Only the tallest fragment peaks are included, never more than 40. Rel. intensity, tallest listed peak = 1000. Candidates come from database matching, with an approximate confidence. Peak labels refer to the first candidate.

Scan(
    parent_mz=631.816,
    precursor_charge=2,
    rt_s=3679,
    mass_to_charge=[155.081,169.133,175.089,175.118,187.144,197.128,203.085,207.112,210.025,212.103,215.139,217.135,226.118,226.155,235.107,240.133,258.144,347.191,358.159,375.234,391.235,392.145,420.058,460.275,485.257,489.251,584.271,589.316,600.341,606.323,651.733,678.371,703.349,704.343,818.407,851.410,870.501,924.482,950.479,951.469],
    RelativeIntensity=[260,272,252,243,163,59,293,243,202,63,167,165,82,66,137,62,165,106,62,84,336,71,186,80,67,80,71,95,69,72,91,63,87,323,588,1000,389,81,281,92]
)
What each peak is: 347.19 y3 +AEK; 460.28 y4 +L; 589.32 y5 +E; 704.34 y6 +D; 851.41 y7 +F; 950.48 y8 +V; 258.14 y2-18; 358.16 int(DEL); 392.15 int(FDE)
Rank 1: ASGPVFDELAEK, probability 99%
Molecular formula: C56H87N13O20 | Calculated mass: 1261.6190 Da | Explained intensity: 30% | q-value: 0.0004 | Order taken from the database: A1-P4, A10-K12

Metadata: The study asks how the proteome of the anoxia-tolerant crucian carp responds to anoxia and reoxygenation. Brain, heart and liver from fish kept in normoxia, five days of anoxia, or five days of anoxia plus one day of reoxygenation (six fish per group) were analysed by label-free proteomics. The proteins underwent trypsin digestion. The mass spectrometer used for acquisition was Q Exactive.